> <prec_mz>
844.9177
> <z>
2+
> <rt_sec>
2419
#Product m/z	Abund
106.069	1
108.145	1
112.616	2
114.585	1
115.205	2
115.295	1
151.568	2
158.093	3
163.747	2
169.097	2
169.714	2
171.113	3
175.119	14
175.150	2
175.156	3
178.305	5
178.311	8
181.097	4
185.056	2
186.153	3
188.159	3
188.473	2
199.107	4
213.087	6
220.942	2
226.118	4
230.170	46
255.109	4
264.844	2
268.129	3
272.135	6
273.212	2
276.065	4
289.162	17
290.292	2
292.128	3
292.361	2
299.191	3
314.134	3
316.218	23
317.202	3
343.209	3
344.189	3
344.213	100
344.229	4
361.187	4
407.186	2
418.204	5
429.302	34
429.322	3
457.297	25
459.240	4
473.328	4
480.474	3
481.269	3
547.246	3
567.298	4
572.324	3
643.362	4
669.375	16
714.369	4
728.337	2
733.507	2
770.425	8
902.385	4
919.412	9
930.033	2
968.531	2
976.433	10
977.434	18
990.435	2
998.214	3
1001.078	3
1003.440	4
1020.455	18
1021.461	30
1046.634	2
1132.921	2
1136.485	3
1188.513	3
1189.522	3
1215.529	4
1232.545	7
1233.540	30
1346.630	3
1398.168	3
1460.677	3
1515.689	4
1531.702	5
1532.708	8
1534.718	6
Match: (+229.16)-NIPDTPTSSEENR
Posterior probability: 99%
Modified residues: a TMT 6/10/11-plex tag on the N-terminus
Elemental formula: C66[13C]4H114N19[15N]O28
Theoretical neutral mass: 1687.8216 Da
Share of listed intensity explained: 57%
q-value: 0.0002
From protein: Sucrase-isomaltase, intestinal (Sis, F8VQM5)
Neutral mass: 1687.821 Da
Peptide ends: one end was not made by the enzyme
Annotated peaks:
- y1, 175.119
- y2, 289.162
- y3, 418.204
- y4, 547.246
- y8, 919.412
- y9, 1020.455
- y11, 1232.545
- b1, 344.213
- b2, 457.297
- b4, 669.375
- b5, 770.425
- b7, 968.531
- y1-NH3, 158.093
- y2-NH3, 272.135
- y8-NH3, 902.385
- y9-NH3, 1003.440
- a1, 316.218
- a2, 429.302
- internal-TP-CO, 171.113
- internal-TP-H2O, 181.097
- internal-TP, 199.107
- internal-PD, 213.087
- internal-PDT, 314.134
- whole tag, 230.170

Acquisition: Material from Mus musculus was analysed. Experimental condition: material: jejunal tissue. Protein cleavage by trypsin. The peptide ions were fragmented by HCD; the mass spectrometer was Orbitrap Fusion Lumos.